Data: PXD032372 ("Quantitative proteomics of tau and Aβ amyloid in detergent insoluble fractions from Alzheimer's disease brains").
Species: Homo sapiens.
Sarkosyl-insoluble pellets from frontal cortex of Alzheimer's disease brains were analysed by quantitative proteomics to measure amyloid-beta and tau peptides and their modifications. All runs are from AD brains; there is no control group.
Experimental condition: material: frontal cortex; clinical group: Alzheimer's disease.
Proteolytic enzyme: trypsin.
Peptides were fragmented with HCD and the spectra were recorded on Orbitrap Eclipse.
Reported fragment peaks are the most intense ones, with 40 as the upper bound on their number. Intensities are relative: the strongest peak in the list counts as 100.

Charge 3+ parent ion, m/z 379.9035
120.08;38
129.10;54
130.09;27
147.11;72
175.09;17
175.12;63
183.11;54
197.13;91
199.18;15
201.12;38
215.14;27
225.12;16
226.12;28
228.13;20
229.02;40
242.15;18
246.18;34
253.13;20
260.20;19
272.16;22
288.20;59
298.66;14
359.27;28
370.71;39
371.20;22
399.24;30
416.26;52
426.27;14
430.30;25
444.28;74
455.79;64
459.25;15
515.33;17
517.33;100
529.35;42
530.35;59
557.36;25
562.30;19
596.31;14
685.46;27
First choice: INPQKLPSLK
Conf.: near certain
Modifications: none
Cleavages seen: 6 of 9
From protein: AP-3 complex subunit mu-2 (AP3M2, P53677)
Position in protein: 346-355
Protein's organism: Homo sapiens
Order not shown by the fragments: I1-N2, P3-Q4, P7-S8
Peak assignments: y4 at 444.28, y1 at 147.11, y8^2+ at 455.79, y1-H2O at 129.10, y6 at 685.46, y1-NH3 at 130.09, y5 at 557.36, b2 at 228.13, y2 at 260.20, y4-H2O at 426.27